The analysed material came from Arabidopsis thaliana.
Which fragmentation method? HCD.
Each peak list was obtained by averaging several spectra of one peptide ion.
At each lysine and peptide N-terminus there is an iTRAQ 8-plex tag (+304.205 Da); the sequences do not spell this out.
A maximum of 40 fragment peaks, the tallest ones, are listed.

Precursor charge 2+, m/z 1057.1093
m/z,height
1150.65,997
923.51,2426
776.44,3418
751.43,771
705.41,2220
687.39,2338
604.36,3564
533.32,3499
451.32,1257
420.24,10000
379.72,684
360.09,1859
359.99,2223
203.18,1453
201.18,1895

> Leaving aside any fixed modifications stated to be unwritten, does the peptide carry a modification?
Modifications to report: none.

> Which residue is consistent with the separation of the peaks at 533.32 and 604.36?
The spacing comes out at 71.04. That corresponds to alanine (A), residue mass 71.04.

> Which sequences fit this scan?
DLATAFLNVLGNEK
Assignment confidence: near certain, 99%

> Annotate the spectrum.
451.32	y(1)
751.43	y(4)
420.24	b(1)
533.32	b(2)
604.36	b(3)
705.41	b(4)
776.44	b(5)
923.51	b(6)
1150.65	b(8)
687.39	b(4)-18

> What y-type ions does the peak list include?
y1 and y4.

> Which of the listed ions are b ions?
b1, b2, b3, b4, b5, b6 and b8.

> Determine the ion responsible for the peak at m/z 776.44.
m/z 776.44 is due to b(5), that is, the first 5 residues (DLATA), charge 1+.